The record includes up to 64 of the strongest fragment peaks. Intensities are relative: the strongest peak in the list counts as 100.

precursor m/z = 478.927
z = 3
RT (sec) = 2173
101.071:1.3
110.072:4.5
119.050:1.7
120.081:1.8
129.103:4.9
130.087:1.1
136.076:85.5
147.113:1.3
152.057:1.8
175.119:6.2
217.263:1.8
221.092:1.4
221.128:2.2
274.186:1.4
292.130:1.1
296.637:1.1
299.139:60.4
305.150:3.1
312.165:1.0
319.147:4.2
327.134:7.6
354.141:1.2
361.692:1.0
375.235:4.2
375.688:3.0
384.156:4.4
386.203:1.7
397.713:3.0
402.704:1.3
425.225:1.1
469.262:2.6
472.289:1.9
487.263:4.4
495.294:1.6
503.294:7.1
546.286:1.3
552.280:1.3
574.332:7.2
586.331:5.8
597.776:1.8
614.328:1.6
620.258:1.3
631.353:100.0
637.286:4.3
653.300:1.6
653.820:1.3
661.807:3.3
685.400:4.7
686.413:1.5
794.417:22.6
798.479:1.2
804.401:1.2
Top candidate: KNC[Carbamidomethyl]PHIVVGTPGR (confidence 90%)
Modified residues: carbamidomethylation on C3; Chemical formula: C61H103N21O17S; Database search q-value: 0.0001; From protein: Spliceosome RNA helicase Ddx39b (Ddx39b, Q9Z1N5); Position in protein: 163-175; Residues whose order the peaks leave open: K1-H5, G9-G12
Fragment ions: y1 at 175.119 | y5 at 487.263 | y6 at 586.331 | y7 at 685.400 | y8 at 798.479 | b5 at 637.286 | b5 2+ at 319.147 | b6 2+ at 375.688 | b7 2+ at 425.225 | y3-NH3 at 312.165 | b5-NH3 at 620.258 | imm. H at 110.072
Apparently also in the isolation window: YYGAQTVR [z=2] - y2 at 274.186 | b2 at 327.134 | y3 at 375.235 | b3 at 384.156 | y4 at 503.294 | y5 at 574.332 | y6 at 631.353 | y7 at 794.417

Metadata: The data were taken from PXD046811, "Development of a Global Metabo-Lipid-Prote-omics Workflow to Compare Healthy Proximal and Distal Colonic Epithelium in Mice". The sample was sourced from Mus musculus. Experimental condition: genotype: wild type; health: healthy. Digestion protease: trypsin. The peptide ions were fragmented by HCD; the mass spectrometer was Q Exactive HF-X.